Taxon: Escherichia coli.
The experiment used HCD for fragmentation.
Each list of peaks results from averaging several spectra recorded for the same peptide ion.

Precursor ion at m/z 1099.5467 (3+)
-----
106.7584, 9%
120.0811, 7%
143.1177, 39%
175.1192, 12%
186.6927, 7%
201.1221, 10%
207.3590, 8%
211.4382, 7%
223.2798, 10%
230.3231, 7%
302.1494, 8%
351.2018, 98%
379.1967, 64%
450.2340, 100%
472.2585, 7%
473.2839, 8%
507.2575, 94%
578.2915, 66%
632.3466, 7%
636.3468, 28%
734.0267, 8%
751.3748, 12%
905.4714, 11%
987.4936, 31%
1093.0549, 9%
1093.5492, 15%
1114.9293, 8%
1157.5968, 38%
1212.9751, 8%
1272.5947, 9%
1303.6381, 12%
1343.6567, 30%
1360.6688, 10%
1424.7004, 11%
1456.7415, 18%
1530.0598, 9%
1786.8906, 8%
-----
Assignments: 175.1192 is y1, 351.2018 is a4, 379.1967 is b4, 450.2340 is b5, 473.2839 is y4, 507.2575 is b6, 578.2915 is b7, 636.3468 is y5, 751.3748 is y6, 987.4936 is y8, 1093.5492 is parent-18^3, 1157.5968 is y10, 1303.6381 is y23^2, 1343.6567 is y12, 1456.7415 is y13, 1786.8906 is y16
ID: E[Glu->pyro-Glu]PGLAGAILDEADIYC[Carbamidomethyl]GIIADGLHVDYANIR (99%)
Modifications: cyclisation to pyroglutamate on E1 and carbamidomethylation on C16 | Molecular formula: C146H226N38O47S | Bonds covered: 14 of 30 | Protein's organism: Escherichia coli